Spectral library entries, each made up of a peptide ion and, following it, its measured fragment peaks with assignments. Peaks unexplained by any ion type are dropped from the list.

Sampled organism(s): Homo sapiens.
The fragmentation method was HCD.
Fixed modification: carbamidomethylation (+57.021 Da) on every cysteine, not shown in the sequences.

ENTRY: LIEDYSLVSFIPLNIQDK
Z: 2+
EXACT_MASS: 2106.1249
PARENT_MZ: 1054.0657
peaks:
120.080 = 1.5 [F immonium] / 130.086 = 1.5 [y1-NH3] / 136.075 = 11.3 [Y immonium]
147.113 = 2.3 [y1] / 183.149 = 5.6 [int IP-CO] / 199.180 = 21.7 [a2]
200.138 = 2.3 [int LN-CO] / 201.123 = 3.2 [int SL] / 211.143 = 6.8 [int IP]
215.140 = 1.3 [int IE-CO] / 227.174 = 11.9 [b2] / 228.132 = 5.5 [int LN]
233.092 = 1.6 [int YS-H2O] / 243.132 = 3.1 [int IE] / 244.093 = 2.1 [int QD]
245.075 = 5.7 [int ED] / 251.101 = 6.6 [int YS] / 262.139 = 5.4 [y2]
279.095 = 2.0 [int DY] / 325.186 = 21.5 [int PLN] / 346.175 = 7.2 [int YSL-H2O]
358.158 = 11.5 [int IED] / 364.185 = 2.4 [int YSL] / 372.186 = 11.3 [y3-H2O]
373.169 = 12.5 [y3-NH3] / 390.197 = 12.0 [y3] / 408.136 = 2.6 [int EDY]
438.268 = 12.2 [int IPLN] / 463.254 = 1.7 [int YSLV] / 471.242 = 3.3 [b4]
503.281 = 9.0 [y4] / 521.223 = 1.9 [int IEDY] / 566.328 = 7.9 [int PLNIQ]
600.294 = 2.5 [y5-NH3] / 617.324 = 17.6 [y5] / 681.355 = 15.3 [int PLNIQD]
703.326 = 3.4 [b6-H2O] / 721.341 = 6.5 [b6] / 730.407 = 2.2 [y6]
809.444 = 2.7 [y7-H2O] / 810.435 = 3.4 [y7-NH3] / 827.458 = 100.0 [y7]
933.490 = 1.9 [b8] / 940.536 = 18.0 [y8] / 1087.617 = 10.3 [y9]
1174.642 = 29.5 [y10] / 1273.711 = 10.4 [y11] / 1473.822 = 2.2 [y13]
1474.829 = 2.7 [y13 isotope]
Reliability: very high, 99%

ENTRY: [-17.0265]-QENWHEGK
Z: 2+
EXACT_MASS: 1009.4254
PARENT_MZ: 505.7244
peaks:
110.073 = 31.6 [H immonium] / 129.104 = 58.1 [y1-H2O] / 130.088 = 21.4 [y1-NH3]
147.115 = 19.7 [y1] / 159.094 = 56.1 [W immonium] / 186.126 = 5.9 [y2-H2O]
204.136 = 63.4 [y2] / 213.088 = 8.6 [a2] / 241.085 = 22.5 [b2]
315.169 = 56.5 [y3-H2O] / 320.153 = 4.8 [y5-NH3²⁺] / 333.180 = 49.3 [y3]
355.128 = 23.8 [b3] / 385.687 = 22.2 [y6²⁺] / 452.229 = 4.8 [y4-H2O]
470.240 = 100.0 [y4] / 496.724 = 26.1 [precursor-H2O²⁺] / 497.212 = 37.3 [precursor-NH3²⁺]
513.215 = 27.4 [a4] / 541.206 = 4.9 [b4] / 650.272 = 19.1 [a5]
656.323 = 28.8 [y5] / 678.271 = 28.5 [b5] / 753.347 = 6.8 [y6-NH3]
770.364 = 17.4 [y6] / 807.310 = 24.0 [b6] / 864.342 = 9.4 [b7]
Reliability: very high, 99%

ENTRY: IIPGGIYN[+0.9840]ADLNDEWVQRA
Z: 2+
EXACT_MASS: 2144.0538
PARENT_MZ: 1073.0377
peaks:
127.087 = 1.5 [int PG-CO] / 136.076 = 5.1 [Y immonium] / 155.082 = 11.5 [int PG]
183.150 = 1.6 [int IP-CO] / 199.181 = 22.3 [a2] / 200.139 = 1.5 [int LN-CO]
211.144 = 1.2 [int IP] / 212.103 = 35.7 [int PGG] / 227.176 = 6.2 [b2]
228.134 = 4.4 [int LN] / 229.130 = 1.6 [y2-NH3] / 246.156 = 8.6 [y2]
279.097 = 1.2 [int YN[+0.9840]] / 325.187 = 40.6 [int IPGG] / 374.215 = 18.9 [y3]
438.272 = 5.4 [b5] / 465.162 = 1.3 [int YN[+0.9840]AD] / 473.284 = 15.5 [y4]
488.251 = 19.7 [int PGGIY] / 557.271 = 7.1 [y9-NH3²⁺] / 603.278 = 29.2 [int PGGIYN[+0.9840]]
659.362 = 20.5 [y5] / 770.395 = 1.1 [y6-H2O] / 788.405 = 30.8 [y6]
789.341 = 18.8 [y13-NH3²⁺] / 902.423 = 3.7 [y16-H2O²⁺] / 903.430 = 15.7 [y7]
950.943 = 5.1 [y17-H2O²⁺] / 951.443 = 7.7 [y17-NH3²⁺] / 959.951 = 100.0 [y17²⁺]
1000.448 = 3.7 [y8-NH3] / 1016.484 = 6.0 [y18²⁺] / 1017.475 = 32.6 [y8]
1130.559 = 43.9 [y9] / 1227.576 = 1.3 [y10-H2O] / 1228.565 = 3.6 [y10-NH3]
1245.587 = 42.8 [y10] / 1298.608 = 1.1 [y11-H2O] / 1299.596 = 1.1 [y11-NH3]
1316.625 = 54.7 [y11] / 1414.620 = 4.1 [y12-NH3] / 1431.651 = 51.3 [y12]
1577.690 = 2.7 [y13-NH3] / 1594.715 = 68.6 [y13] / 1707.786 = 5.6 [y14]
1764.819 = 5.9 [y15] / 1821.851 = 7.8 [y16] / 1918.893 = 14.8 [y17]
Reliability: very high, 99%

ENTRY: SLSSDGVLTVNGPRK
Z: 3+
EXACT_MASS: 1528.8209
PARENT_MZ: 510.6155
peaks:
129.102 = 15.2 [y1-H2O] / 130.086 = 6.6 [y1-NH3] / 147.113 = 14.2 [y1]
173.129 = 100.0 [a2] / 201.124 = 20.3 [b2] / 260.088 = 4.0 [int SDG]
272.124 = 5.0 [int DGV] / 347.120 = 5.4 [int SSDG] / 442.769 = 3.1 [y8²⁺]
457.289 = 5.5 [y4] / 492.308 = 2.5 [y9²⁺] / 520.816 = 4.3 [y10²⁺]
571.331 = 11.5 [y5] / 578.329 = 2.3 [y11²⁺] / 665.361 = 8.8 [y13²⁺]
670.400 = 12.0 [y6] / 754.418 = 2.3 [y7-NH3] / 771.447 = 24.9 [y7]
867.506 = 3.2 [y8-NH3] / 884.532 = 32.5 [y8] / 1040.622 = 4.0 [y10]
1155.650 = 2.9 [y11]
Reliability: very high, 99%

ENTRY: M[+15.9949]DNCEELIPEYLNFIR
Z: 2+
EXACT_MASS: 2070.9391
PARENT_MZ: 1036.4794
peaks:
120.081 = 3.0 [F immonium] / 175.119 = 3.5 [y1] / 199.072 = 1.4 [b2-CH4SO]
262.086 = 1.2 [int CE-CO] / 263.070 = 5.7 [b2] / 275.081 = 1.3 [int NC]
288.204 = 1.5 [y2] / 290.081 = 1.4 [int CE] / 313.114 = 1.0 [b3-CH4SO]
359.103 = 1.2 [b3-H2O] / 377.113 = 5.7 [b3] / 404.124 = 1.1 [int NCE]
419.124 = 3.3 [int CEE] / 435.272 = 1.5 [y3] / 532.209 = 1.4 [int CEEL]
533.166 = 2.0 [int NCEE] / 537.144 = 4.4 [b4] / 549.316 = 2.6 [y4]
617.294 = 1.0 [int PEYLN] / 649.163 = 1.1 [b5-NH3] / 662.398 = 2.6 [y5]
666.187 = 2.3 [b5] / 764.363 = 1.5 [int PEYLNF] / 777.217 = 1.0 [b6-H2O]
778.205 = 2.2 [b6-NH3] / 795.228 = 5.1 [b6] / 825.463 = 6.1 [y6]
844.313 = 2.1 [b7-CH4SO] / 880.321 = 1.4 [a7] / 890.303 = 1.5 [b7-H2O]
891.287 = 3.3 [b7-NH3] / 908.313 = 4.6 [b7] / 954.508 = 1.9 [y7]
957.402 = 1.4 [b8-CH4SO] / 1004.371 = 1.0 [b8-NH3] / 1021.393 = 1.2 [b8]
1033.546 = 1.3 [y8-H2O] / 1034.537 = 3.2 [y8-NH3] / 1051.557 = 100.0 [y8]
1164.642 = 16.2 [y9] / 1277.727 = 9.5 [y10] / 1406.770 = 6.2 [y11]
1535.810 = 3.6 [y12] / 1695.843 = 2.0 [y13]
Reliability: very high, 99%

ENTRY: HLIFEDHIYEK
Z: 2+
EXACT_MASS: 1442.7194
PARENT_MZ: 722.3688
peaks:
110.071 = 97.8 [H immonium] / 120.081 = 3.1 [F immonium] / 129.103 = 10.3 [y1-H2O]
130.087 = 4.4 [y1-NH3] / 136.076 = 7.0 [Y immonium] / 147.113 = 15.6 [y1]
223.156 = 100.0 [a2] / 251.151 = 97.2 [b2] / 258.147 = 8.0 [y2-H2O]
276.156 = 16.6 [y2] / 346.224 = 20.0 [b3-H2O] / 364.234 = 20.2 [b3]
439.219 = 27.3 [y3] / 446.721 = 27.6 [b7²⁺] / 503.259 = 11.7 [b8²⁺]
584.800 = 3.7 [b9²⁺] / 689.367 = 13.9 [y5] / 713.370 = 4.9 [precursor-H2O²⁺]
755.374 = 37.7 [b6] / 874.431 = 3.0 [b7-H2O] / 892.434 = 18.4 [b7]
1080.502 = 28.1 [y8] / 1193.590 = 58.0 [y9] / 1306.674 = 27.3 [y10]
Reliability: very high, 99%